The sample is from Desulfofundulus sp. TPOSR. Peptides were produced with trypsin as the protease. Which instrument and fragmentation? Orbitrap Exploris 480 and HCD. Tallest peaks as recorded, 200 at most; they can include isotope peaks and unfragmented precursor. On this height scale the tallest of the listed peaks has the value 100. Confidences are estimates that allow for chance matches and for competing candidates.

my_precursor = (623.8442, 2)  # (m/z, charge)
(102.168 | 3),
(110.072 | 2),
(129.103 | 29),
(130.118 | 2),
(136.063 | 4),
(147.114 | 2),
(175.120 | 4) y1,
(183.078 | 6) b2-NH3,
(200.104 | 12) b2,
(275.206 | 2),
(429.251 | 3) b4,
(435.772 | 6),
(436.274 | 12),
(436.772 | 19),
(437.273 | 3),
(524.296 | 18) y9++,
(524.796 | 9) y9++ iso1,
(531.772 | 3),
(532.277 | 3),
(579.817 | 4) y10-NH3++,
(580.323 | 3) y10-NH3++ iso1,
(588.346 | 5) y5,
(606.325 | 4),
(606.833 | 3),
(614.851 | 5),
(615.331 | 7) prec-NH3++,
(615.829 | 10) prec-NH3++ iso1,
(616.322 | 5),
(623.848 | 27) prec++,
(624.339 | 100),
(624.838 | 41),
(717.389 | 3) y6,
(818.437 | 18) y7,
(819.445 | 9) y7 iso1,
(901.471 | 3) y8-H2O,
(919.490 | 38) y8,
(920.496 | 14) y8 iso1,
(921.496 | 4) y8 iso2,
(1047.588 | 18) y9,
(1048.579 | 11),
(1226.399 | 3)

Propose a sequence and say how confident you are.
AQKTTETQIAR [99%]

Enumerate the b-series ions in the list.
b2 and b4.

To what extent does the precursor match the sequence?
Using the theoretical m/z of 623.8411, one obtains an error of +4.9 ppm.

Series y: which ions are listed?
y1, y5, y6, y7, y8 and y9.

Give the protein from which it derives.
Uncharacterized protein involved in exopolysaccharide biosynthesis (SAMN02745219_03211, A0A1M6LQ02, Desulfofundulus thermosubterraneus), residues 355 to 365.